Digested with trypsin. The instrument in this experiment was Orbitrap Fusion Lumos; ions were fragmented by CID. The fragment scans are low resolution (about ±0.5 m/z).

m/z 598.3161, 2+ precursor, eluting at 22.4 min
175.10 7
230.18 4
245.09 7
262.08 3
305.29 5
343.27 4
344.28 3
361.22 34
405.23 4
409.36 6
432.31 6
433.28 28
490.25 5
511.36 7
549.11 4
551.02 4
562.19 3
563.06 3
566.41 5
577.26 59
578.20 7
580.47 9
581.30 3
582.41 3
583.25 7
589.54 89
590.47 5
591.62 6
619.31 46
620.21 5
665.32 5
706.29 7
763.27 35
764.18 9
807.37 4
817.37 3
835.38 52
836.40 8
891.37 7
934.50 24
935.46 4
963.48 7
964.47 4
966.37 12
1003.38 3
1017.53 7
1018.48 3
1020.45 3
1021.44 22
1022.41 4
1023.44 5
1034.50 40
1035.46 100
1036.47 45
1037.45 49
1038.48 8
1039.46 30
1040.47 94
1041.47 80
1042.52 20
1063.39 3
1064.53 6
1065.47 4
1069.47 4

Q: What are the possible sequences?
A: [TMTpro]-QGESEVSR
Chance of being right: 99%

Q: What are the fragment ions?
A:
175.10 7 y1
230.18 4 ?
245.09 7 y2-NH3
262.08 3 y2
305.29 5 ?
343.27 4 y3-H2O
344.28 3 ?
361.22 34 y3
405.23 4 a1
409.36 6 ?
432.31 6 ?
433.28 28 b1
490.25 5 ?
511.36 7 ?
549.11 4 ?
551.02 4 ?
562.19 3 ?
563.06 3 ?
566.41 5 ?
577.26 59 y5
578.20 7 y5 isotope
580.47 9 ?
581.30 3 ?
582.41 3 ?
583.25 7 ?
589.54 89 precursor-H2O^2+
590.47 5 ?
591.62 6 ?
619.31 46 b3
620.21 5 b3 isotope
665.32 5 ?
706.29 7 ?
763.27 35 y7
764.18 9 y7 isotope
807.37 4 a5
817.37 3 b5-H2O
835.38 52 b5
836.40 8 b5 isotope
891.37 7 ?
934.50 24 b6
935.46 4 b6 isotope
963.48 7 ?
964.47 4 ?
966.37 12 ?
1003.38 3 b7-H2O
1017.53 7 ?
1018.48 3 ?
1020.45 3 ?
1021.44 22 b7
1022.41 4 b7 isotope
1023.44 5 ?
1034.50 40 ?
1035.46 100 ?
1036.47 45 ?
1037.45 49 ?
1038.48 8 ?
1039.46 30 ?
1040.47 94 ?
1041.47 80 ?
1042.52 20 ?
1063.39 3 ?
1064.53 6 ?
1065.47 4 ?
1069.47 4 ?

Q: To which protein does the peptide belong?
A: Cytoskeleton-associated protein 4 (CKAP4, Q07065), residues 192 to 199.

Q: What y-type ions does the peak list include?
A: y1, y2, y3, y5 and y7.

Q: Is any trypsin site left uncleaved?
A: No missed cleavages.